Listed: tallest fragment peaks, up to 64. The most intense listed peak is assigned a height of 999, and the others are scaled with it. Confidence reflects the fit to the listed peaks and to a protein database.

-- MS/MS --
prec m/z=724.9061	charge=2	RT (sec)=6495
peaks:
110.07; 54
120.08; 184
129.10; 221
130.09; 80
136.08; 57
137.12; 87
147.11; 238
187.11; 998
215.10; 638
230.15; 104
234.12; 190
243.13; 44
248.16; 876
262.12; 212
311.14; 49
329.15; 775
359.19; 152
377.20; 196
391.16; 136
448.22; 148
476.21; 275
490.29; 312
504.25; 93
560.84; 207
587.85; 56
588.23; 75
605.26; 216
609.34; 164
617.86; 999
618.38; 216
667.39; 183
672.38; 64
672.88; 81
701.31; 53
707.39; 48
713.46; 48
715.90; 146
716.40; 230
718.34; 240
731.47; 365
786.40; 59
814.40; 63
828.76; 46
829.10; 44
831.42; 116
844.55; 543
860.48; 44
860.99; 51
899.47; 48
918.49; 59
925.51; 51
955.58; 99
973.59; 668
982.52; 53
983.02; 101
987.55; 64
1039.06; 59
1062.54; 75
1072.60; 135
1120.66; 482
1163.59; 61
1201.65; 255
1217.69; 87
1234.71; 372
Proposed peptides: {"DVNFELIKIETK": "almost certain"}
Modifications: none
Molecular formula: C66H109N15O21
Monoisotopic mass: 1447.7922 Da
Precursor mass error: +3.7 ppm
Matched intensity: 90%
Cleavages seen: 11 of 11
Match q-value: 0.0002
Measured neutral mass: 1447.798 Da
Order not shown by the fragments: none
Annotated peaks:
- 147.11: y1
- 248.16: y2
- 377.20: y3
- 490.29: y4
- 618.38: y5
- 731.47: y6
- 844.55: y7
- 973.59: y8
- 1120.66: y9
- 560.84: y9^2
- 1234.71: y10
- 617.86: y10^2
- 667.39: y11^2
- 215.10: b2
- 329.15: b3
- 476.21: b4
- 605.26: b5
- 718.34: b6
- 831.42: b7
- 1072.60: b9
- 1201.65: b10
- 129.10: y1-H2O
- 130.09: y1-NH3
- 230.15: y2-H2O
- 359.19: y3-H2O
- 713.46: y6-H2O
- 955.58: y8-H2O
- 1217.69: y10-NH3
- 609.34: y10-NH3^2
- 311.14: b3-H2O
- 588.23: b5-NH3
- 701.31: b6-NH3
- 814.40: b7-NH3
- 187.11: a2
- 448.22: a4
- 715.90: precursor-H2O^2
- 716.40: precursor-NH3^2
- 234.12: internal NF-CO
- 243.13: internal EL
- 262.12: internal NF
- 391.16: internal NFE
- 504.25: internal NFEL
- 120.08: F immonium

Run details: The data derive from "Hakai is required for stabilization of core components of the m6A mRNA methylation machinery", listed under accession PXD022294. The biological material was derived from Drosophila melanogaster. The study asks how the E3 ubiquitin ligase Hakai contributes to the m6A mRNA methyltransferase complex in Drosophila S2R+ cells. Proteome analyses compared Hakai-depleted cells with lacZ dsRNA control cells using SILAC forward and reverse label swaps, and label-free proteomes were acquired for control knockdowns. Experimental condition: strain: S2R+; material: cells; silac mix: Hakai knockdown (heavy) vs lacZ control knockdown (light), forward. The peptides come from proteins digested with trypsin. These are HCD spectra acquired on Q Exactive Plus.